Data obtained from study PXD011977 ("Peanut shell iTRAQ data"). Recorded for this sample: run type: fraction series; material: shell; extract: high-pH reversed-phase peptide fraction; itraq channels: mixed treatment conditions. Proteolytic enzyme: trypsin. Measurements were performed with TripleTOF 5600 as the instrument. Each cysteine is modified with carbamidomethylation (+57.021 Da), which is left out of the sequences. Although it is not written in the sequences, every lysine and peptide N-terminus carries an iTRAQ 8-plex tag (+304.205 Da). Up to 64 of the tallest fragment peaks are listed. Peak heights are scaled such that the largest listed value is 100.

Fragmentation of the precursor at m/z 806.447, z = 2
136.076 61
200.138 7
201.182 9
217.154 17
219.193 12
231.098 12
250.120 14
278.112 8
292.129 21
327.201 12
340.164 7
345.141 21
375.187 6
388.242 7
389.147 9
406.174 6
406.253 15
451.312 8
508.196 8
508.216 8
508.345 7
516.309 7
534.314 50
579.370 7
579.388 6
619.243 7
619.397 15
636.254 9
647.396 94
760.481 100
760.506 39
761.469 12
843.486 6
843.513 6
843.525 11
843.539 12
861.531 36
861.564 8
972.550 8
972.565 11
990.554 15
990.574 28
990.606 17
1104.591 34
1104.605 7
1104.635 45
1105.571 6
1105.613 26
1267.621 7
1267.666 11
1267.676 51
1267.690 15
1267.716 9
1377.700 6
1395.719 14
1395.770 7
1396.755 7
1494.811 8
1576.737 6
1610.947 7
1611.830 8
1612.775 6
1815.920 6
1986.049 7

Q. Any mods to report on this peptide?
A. No modification to report.

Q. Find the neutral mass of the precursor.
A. The value is 1610.879 Da, the product of (m/z − 1.00728) and 2.

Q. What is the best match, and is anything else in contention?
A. {"TQLITENYQVV": 0.99}

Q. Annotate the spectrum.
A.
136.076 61 Imm-Y
200.138 7 unknown
201.182 9 unknown
217.154 17 y2
219.193 12 unknown
231.098 12 TE internal
250.120 14 unknown
278.112 8 NY internal
292.129 21 YQ internal
327.201 12 y3-H2O
340.164 7 unknown
345.141 21 TEN internal
375.187 6 unknown
388.242 7 unknown
389.147 9 unknown
406.174 6 NYQ internal
406.253 15 b1
451.312 8 unknown
508.196 8 unknown
508.216 8 unknown
508.345 7 unknown
516.309 7 b2-H2O
534.314 50 b2
579.370 7 unknown
579.388 6 unknown
619.243 7 unknown
619.397 15 a3
636.254 9 unknown
647.396 94 b3
760.481 100 b4
760.506 39 unknown
761.469 12 unknown
843.486 6 unknown
843.513 6 unknown
843.525 11 b5-H2O
843.539 12 unknown
861.531 36 b5
861.564 8 unknown
972.550 8 unknown
972.565 11 b6-H2O
990.554 15 unknown
990.574 28 b6
990.606 17 unknown
1104.591 34 unknown
1104.605 7 unknown
1104.635 45 b7
1105.571 6 unknown
1105.613 26 unknown
1267.621 7 unknown
1267.666 11 unknown
1267.676 51 unknown
1267.690 15 b8
1267.716 9 unknown
1377.700 6 unknown
1395.719 14 b9
1395.770 7 unknown
1396.755 7 unknown
1494.811 8 b10
1576.737 6 unknown
1610.947 7 unknown
1611.830 8 unknown
1612.775 6 unknown
1815.920 6 unknown
1986.049 7 unknown

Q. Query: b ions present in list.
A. b1, b2, b3, b4, b5, b6, b7, b8, b9 and b10.